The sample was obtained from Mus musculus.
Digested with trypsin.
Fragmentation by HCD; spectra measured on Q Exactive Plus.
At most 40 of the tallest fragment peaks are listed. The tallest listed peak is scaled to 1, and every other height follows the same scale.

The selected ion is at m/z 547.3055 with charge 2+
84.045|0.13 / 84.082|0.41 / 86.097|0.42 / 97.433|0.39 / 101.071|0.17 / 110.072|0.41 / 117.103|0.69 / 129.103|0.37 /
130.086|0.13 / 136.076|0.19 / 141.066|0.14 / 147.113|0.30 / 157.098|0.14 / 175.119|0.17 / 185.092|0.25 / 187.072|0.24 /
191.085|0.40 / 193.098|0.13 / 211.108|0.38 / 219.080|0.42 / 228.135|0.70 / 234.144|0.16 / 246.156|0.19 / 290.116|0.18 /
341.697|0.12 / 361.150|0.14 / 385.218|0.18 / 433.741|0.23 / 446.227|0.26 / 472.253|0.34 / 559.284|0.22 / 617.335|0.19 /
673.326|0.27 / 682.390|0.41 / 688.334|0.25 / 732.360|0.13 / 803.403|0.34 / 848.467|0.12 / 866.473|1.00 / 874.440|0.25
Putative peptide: VQPSPTVHTK
Conf.: 90%
Modifications: none; Formula: C48H80N14O15; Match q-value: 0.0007; Source protein: Mitotic checkpoint serine/threonine-protein kinase BUB1 (Bub1, O08901); Precursor neutral mass: 1092.596 Da
Peak identities:
m/z 147.113: y1 +K
m/z 385.218: y3 +HT
m/z 682.390: y6 +PTV
m/z 341.697: y6++
m/z 866.473: y8 +PS
m/z 433.741: y8++
m/z 228.135: b2 +VQ
m/z 129.103: y1-H2O
m/z 130.086: y1-NH3
m/z 848.467: y8-H2O
m/z 211.108: b2-NH3
m/z 84.045: Q-NH3 immonium
m/z 84.082: K-NH3 immonium
m/z 101.071: Q immonium
m/z 110.072: H immonium